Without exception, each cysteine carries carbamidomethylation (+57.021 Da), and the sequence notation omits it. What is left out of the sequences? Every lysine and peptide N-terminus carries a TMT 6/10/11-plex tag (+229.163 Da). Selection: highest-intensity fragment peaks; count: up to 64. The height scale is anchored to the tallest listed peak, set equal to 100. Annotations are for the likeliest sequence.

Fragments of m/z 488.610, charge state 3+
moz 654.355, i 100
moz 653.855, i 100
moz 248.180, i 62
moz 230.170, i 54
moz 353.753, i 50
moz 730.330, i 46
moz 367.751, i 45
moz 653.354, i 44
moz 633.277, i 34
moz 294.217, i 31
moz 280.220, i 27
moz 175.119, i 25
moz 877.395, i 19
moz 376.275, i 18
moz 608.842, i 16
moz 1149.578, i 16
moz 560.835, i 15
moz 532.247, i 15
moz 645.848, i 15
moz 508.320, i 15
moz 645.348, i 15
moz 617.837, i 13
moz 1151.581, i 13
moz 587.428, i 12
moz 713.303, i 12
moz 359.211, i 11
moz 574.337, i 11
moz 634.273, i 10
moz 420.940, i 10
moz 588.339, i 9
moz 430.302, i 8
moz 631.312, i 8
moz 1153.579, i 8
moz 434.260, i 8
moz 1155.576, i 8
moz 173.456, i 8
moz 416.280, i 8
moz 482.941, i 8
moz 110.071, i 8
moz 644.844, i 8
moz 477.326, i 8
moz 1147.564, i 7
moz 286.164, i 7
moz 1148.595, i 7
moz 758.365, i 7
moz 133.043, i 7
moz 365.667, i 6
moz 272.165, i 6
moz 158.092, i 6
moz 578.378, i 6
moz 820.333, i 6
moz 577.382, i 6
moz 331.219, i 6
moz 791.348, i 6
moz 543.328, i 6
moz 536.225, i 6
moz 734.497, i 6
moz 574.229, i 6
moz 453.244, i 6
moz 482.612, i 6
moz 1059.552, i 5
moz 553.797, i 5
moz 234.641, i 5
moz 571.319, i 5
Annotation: immonium C(cam) at 133.043, y1-NH3+ at 158.092, y1+ at 175.119, whole tag at 230.170, b1++ at 294.217, y6++ at 365.667, b2++ at 367.751, b3++ at 416.280, p-H2O+++ at 482.612, b5++ at 508.320, y4+ at 536.225, b1+ at 587.428, b6++ at 588.339, y5+ at 633.277, y6-NH3+ at 713.303, y6+ at 730.330, b2+ at 734.497, y7+ at 877.395
Match: KFPPSCNR [0.99]
Termini: one end was not made by the enzyme
Order not fixed by the main ion series: none

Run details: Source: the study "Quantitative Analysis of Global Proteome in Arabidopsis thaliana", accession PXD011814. The sample comes from Arabidopsis thaliana. Sample details: material: seedling. enzyme=trypsin. The spectra come from Q Exactive, and fragmentation was by HCD.